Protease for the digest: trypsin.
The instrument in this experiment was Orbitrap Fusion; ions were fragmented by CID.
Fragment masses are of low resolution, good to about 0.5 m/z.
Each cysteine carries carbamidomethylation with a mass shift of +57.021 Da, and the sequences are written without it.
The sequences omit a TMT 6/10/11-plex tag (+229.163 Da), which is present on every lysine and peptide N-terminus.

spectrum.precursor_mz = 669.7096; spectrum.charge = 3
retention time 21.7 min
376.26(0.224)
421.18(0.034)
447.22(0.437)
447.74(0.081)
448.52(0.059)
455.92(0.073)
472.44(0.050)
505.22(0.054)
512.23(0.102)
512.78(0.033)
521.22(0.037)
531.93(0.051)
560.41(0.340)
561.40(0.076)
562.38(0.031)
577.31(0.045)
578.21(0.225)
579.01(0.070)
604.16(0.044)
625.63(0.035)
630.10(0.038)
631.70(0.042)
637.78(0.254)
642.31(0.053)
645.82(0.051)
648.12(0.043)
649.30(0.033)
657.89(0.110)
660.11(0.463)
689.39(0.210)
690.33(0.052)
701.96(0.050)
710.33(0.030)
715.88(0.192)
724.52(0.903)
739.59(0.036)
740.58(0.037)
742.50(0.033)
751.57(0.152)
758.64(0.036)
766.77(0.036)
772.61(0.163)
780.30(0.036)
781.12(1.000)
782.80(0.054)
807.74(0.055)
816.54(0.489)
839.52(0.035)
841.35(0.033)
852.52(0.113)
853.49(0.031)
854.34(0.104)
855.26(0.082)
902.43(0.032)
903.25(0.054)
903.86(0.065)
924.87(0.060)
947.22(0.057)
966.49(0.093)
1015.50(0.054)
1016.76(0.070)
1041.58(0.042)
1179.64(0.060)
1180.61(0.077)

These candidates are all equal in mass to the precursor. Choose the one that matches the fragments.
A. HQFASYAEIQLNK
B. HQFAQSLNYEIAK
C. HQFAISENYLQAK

Best fit: B
Matched ions (b and y): 5 for A, 17 for B and 8 for C.

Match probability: 0.99
Marked peaks:
781.12  b11++
724.52  b10++
816.54  b12++
660.11  b9++
447.22  y2
560.41  y3
578.21  b8++
376.26  y1
689.39  y4
852.52  y5
512.23  b7-H2O++
966.49  y6
561.40  y3 isotope
642.31  b3
690.33  y4 isotope
1041.58  b7
421.18  b5++
841.35  b5
853.49  y5 isotope